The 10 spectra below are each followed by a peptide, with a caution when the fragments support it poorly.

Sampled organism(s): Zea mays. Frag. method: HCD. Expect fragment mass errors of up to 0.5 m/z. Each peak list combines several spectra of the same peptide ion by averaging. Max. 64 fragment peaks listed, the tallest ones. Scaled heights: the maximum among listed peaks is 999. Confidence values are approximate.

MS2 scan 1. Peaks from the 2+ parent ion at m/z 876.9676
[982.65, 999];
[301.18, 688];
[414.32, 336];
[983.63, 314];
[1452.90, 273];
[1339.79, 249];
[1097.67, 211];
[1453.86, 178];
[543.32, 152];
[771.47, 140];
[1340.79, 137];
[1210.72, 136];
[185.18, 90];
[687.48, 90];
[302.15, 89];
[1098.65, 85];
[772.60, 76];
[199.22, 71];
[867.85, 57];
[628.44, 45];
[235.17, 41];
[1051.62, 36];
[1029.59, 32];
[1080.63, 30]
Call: YHIELDPQLEALVGR 0.90
Chemical formula: C79H125N21O24
Bonds covered: 5 of 14
Ions assigned:
b2: 301.18
b3: 414.32
b4: 543.32
a5: 628.44
b6: 771.47
b6 13C: 772.60
precursor-H2O++: 867.85
y9: 982.65
y9 13C: 983.63
y10-NH3: 1080.63
y10: 1097.67
y10 13C: 1098.65
y11: 1210.72
y12: 1339.79
y12 13C: 1340.79
y13: 1452.90
y13 13C: 1453.86

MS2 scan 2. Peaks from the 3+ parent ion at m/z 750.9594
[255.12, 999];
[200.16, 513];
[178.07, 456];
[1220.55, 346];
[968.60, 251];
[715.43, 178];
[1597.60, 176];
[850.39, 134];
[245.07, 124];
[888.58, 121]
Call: WLC[+57.0215]C[+57.0215]NC[+57.0215]HYDVEEDDHAK 0.60
Ions assigned:
y3++: 178.07
y2-H2O: 200.16
y10: 1220.55

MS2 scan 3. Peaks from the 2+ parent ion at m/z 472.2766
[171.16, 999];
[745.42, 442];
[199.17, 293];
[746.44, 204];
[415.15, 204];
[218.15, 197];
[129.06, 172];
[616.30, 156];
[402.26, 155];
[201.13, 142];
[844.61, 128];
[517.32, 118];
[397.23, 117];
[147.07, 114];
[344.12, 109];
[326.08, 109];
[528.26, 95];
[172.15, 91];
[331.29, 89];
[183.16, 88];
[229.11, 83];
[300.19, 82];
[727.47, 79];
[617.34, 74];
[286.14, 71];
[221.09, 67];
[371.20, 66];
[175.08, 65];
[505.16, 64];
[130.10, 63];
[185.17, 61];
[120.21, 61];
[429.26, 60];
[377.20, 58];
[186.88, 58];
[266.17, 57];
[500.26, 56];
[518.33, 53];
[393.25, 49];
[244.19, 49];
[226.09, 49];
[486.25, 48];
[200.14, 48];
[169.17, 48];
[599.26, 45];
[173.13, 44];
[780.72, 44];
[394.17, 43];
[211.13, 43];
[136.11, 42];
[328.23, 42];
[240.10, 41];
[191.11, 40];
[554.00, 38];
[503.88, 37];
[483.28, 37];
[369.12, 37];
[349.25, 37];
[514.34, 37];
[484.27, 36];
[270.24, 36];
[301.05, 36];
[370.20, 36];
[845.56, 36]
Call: VVEVN[+0.9840]ALAK 0.99
Chemical formula: C42H74N10O14
Bonds covered: 8 of 8
Ions assigned:
y1-H2O: 129.06
y1: 147.07
a2: 171.16
b2: 199.17
y2-NH3: 201.13
y2: 218.15
a3: 300.19
b3: 328.23
y3: 331.29
y4: 402.26
y5-NH3: 500.26
a5: 514.34
y5: 517.32
y5 13C: 518.33
y6: 616.30
y6 13C: 617.34
y7-H2O: 727.47
y7: 745.42
y7 13C: 746.44
y8: 844.61
y8 13C: 845.56

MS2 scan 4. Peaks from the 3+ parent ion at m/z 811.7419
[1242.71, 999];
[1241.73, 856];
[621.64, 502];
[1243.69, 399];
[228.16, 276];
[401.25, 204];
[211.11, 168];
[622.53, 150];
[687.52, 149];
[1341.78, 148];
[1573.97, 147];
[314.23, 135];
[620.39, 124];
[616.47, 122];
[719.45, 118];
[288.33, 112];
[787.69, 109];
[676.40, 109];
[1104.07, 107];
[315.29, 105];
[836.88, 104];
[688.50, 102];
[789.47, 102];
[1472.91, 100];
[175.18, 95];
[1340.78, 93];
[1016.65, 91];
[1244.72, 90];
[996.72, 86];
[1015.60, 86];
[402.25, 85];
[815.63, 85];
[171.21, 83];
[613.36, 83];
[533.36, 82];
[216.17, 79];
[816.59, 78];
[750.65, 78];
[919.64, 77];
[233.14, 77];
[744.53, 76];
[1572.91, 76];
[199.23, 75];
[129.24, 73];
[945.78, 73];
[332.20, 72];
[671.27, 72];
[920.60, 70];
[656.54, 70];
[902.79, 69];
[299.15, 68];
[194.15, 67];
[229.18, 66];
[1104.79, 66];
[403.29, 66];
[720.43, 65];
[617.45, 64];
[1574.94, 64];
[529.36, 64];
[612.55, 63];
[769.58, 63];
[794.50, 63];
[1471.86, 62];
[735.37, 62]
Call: VQSQTSMVTMVPESLQASKPER 0.99
Chemical formula: C101H173N29O36S2
Bonds covered: 14 of 21
Ions assigned:
y1: 175.18
b2-NH3: 211.11
b2: 228.16
y3: 401.25
y4: 529.36
y11-H2O++: 612.55
b6-H2O: 613.36
y5: 616.47
y5 13C: 617.45
y11++: 621.64
y12++: 671.27
y6: 687.52
y7: 815.63
y15++: 836.88
y17++: 945.78
y9: 1015.60
y11: 1241.73
y12: 1340.78
y13: 1471.86
y14: 1572.91

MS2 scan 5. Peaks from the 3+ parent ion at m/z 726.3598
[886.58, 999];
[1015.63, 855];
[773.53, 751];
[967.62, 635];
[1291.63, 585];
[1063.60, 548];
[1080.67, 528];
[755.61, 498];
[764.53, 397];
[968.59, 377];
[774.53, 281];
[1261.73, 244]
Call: YLEDEHEFVEIETPVLSK 0.90
Chemical formula: C99H149N21O34
Bonds covered: 6 of 17
Ions assigned:
y13++: 764.53
y7: 773.53
y7 13C: 774.53
y8: 886.58
y9: 1015.63
b8: 1063.60
y11: 1261.73
b10: 1291.63

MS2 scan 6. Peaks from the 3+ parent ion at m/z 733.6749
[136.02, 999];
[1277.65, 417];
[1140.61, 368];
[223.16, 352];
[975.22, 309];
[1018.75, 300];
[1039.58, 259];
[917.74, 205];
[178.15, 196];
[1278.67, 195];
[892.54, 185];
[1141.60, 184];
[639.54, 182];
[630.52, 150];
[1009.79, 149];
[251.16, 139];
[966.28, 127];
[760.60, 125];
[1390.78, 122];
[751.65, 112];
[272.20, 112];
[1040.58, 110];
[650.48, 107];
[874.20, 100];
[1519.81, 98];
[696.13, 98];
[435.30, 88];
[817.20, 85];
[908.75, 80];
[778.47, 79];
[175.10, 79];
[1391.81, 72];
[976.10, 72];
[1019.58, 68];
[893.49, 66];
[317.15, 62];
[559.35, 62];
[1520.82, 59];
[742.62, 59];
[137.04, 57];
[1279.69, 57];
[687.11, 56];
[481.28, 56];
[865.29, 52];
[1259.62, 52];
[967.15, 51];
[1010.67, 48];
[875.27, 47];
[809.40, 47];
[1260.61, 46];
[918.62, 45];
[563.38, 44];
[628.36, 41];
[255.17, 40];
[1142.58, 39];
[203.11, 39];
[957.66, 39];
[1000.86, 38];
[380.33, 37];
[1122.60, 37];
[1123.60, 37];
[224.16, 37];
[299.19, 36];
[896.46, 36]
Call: YSNSN[+0.9840]IEIHTFNQSQYPR 0.55 or YSN[+0.9840]SNIEIHTFNQSQYPR 0.45
Ions assigned (first sequence):
imm. Y: 136.02
y1: 175.10
a2: 223.16
b2: 251.16
y2-NH3: 255.17
y2: 272.20
y3: 435.30
y4: 563.38
y10-H2O++: 630.52
y10++: 639.54
y5: 650.48
y11-H2O++: 687.11
y11++: 696.13
y12-H2O++: 751.65
y12++: 760.60
y6: 778.47
b7: 809.40
y13++: 817.20
b15-H2O++ or y14++: 874.20
y7: 892.54
y7 13C: 893.49
y16++: 975.22
y17-H2O++: 1009.79
y17++: 1018.75
y8: 1039.58
y8 13C: 1040.58
y9-H2O: 1122.60
y9: 1140.61
y9 13C: 1141.60
y10-H2O: 1259.62
y10: 1277.65
y10 13C: 1278.67
y11: 1390.78
y11 13C: 1391.81
y12: 1519.81
y12 13C: 1520.82

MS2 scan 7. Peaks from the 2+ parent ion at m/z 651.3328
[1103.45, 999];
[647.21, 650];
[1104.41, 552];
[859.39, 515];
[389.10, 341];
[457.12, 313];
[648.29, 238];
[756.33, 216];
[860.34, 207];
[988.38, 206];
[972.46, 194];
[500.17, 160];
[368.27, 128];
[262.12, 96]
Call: VVDELVEEQGGK 0.90
Chemical formula: C55H92N14O22
Bonds covered: 5 of 11
Ions assigned:
y4: 389.10
y5-H2O: 500.17
y6: 647.21
y6 13C: 648.29
a7: 756.33
y8: 859.39
y8 13C: 860.34
y9: 988.38
y10: 1103.45
y10 13C: 1104.41

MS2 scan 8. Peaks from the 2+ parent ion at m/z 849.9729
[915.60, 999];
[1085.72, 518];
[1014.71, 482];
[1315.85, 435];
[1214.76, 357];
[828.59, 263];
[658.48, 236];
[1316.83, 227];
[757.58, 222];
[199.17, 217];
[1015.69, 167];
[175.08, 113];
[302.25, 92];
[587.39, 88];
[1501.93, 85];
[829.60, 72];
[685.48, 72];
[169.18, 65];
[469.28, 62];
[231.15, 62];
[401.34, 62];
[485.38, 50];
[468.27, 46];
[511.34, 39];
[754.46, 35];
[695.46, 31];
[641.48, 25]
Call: VVGQTEAVSAVAEAVLR 0.99
Chemical formula: C73H127N21O25
Bonds covered: 11 of 16
Ions assigned:
y1: 175.08
b2: 199.17
b5-NH3: 468.27
b5: 485.38
y5: 587.39
y6-NH3: 641.48
y6: 658.48
b7: 685.48
y7: 757.58
y8: 828.59
y8 13C: 829.60
y9: 915.60
y10: 1014.71
y10 13C: 1015.69
y11: 1085.72
y12: 1214.76
y13: 1315.85
y13 13C: 1316.83

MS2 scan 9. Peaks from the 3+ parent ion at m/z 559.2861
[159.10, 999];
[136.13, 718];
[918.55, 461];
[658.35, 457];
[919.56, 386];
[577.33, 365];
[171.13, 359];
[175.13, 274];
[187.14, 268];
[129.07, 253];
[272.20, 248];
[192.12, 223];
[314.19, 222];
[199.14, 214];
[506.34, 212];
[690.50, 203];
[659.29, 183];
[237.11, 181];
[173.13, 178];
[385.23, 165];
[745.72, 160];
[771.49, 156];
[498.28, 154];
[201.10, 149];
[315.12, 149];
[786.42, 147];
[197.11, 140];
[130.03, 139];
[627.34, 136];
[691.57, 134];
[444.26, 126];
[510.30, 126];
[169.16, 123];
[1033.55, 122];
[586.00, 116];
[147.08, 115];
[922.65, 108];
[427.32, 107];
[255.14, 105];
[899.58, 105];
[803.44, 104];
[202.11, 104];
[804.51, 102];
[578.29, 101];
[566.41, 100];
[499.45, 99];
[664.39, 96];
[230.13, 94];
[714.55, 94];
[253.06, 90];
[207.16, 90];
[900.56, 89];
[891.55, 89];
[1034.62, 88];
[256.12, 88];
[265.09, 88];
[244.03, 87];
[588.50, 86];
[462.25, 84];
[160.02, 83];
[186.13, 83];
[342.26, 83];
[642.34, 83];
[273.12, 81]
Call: YTQLHDFGSEILPR 0.99
Chemical formula: C76H114N20O23
Bonds covered: 12 of 13
Species: Zea mays
Ions assigned:
imm. Y: 136.13
y1: 175.13
a2: 237.11
y2-NH3: 255.14
b2: 265.09
y2: 272.20
y5++: 314.19
y3: 385.23
b7-H2O++: 444.26
y4: 498.28
b4: 506.34
y10++: 586.00
y5: 627.34
y11++: 642.34
y6: 714.55
y7: 771.49
y8: 918.55
y9: 1033.55
y9 13C: 1034.62

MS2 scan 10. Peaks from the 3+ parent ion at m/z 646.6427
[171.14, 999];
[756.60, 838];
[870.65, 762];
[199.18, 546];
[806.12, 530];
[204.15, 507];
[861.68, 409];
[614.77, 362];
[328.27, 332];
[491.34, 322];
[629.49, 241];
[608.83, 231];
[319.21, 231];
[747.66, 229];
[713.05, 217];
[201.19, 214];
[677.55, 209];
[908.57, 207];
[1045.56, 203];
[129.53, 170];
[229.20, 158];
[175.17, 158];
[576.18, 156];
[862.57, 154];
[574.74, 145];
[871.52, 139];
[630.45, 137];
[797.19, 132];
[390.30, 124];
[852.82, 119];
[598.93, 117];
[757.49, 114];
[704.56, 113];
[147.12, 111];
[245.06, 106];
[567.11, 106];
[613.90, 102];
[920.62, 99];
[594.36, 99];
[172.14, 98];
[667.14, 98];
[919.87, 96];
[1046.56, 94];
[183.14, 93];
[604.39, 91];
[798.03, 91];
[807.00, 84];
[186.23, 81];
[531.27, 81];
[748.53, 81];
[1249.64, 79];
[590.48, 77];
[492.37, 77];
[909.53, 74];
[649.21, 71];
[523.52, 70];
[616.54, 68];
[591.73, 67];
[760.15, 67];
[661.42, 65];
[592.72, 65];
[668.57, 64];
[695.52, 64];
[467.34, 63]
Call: VVEVSAGNHHSC[+57.0215]AVTADGK 0.99
Chemical formula: C79H128N26O29S
Bonds covered: 16 of 18
Ions assigned:
y1: 147.12
a2: 171.14
y2-H2O: 186.23
b2: 199.18
y2: 204.15
y3: 319.21
b3: 328.27
y4: 390.30
y5: 491.34
y5 13C: 492.37
y10++: 523.52
y6: 590.48
y18+++: 613.90
y12++: 649.21
y7: 661.42
y13-H2O++: 668.57
y13++: 677.55
y14++: 713.05
y15++: 756.60
y16++: 806.12
y17-H2O++: 861.68
y17++: 870.65
y9: 908.57
y9 13C: 909.53
y18++: 919.87
y10: 1045.56
y10 13C: 1046.56
a12: 1249.64